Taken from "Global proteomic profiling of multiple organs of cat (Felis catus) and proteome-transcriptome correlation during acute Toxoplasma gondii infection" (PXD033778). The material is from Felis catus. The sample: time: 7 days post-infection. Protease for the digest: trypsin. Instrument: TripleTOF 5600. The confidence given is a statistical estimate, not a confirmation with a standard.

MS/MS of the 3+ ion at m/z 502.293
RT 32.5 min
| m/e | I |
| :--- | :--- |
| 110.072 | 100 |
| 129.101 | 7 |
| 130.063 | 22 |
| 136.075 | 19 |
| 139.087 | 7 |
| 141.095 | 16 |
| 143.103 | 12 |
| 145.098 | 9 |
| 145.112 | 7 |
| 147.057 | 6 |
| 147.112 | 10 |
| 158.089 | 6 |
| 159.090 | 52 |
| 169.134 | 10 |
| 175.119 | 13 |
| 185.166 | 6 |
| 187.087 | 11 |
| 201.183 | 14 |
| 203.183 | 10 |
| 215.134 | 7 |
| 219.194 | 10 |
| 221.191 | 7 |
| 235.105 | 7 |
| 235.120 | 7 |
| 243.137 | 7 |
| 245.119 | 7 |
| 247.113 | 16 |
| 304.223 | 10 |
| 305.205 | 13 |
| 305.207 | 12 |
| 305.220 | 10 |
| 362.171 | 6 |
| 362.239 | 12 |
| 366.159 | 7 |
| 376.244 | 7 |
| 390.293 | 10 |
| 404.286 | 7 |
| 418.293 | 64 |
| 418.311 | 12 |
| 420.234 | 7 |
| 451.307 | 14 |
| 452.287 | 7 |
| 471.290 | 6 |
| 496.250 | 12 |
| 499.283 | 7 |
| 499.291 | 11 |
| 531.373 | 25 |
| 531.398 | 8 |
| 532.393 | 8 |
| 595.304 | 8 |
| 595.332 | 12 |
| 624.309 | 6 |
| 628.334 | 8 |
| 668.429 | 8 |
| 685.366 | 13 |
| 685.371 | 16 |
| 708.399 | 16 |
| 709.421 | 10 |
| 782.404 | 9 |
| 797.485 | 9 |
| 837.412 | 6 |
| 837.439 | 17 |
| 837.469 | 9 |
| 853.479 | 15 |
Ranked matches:
#1 [+304.2054]-LLHELVYASR (98%)
Modified residues: an iTRAQ 8-plex tag on the N-terminus
Molecular formula: C62[13C]7H113N18[15N]O18
Explained intensity: 37%
Backbone bonds with an ion: 7 of 9
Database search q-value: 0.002
Observed mass: 1503.857 Da
Labelled peaks:
immonium H: 110.072
immonium Y: 136.075
y1-NH3: 158.089
y1: 175.119
y2-NH3: 245.119
a1: 390.293
b1: 418.293
y4: 496.250
b2: 531.373
y5: 595.304
b3: 668.429
y6: 708.399
b4: 797.485
y7: 837.439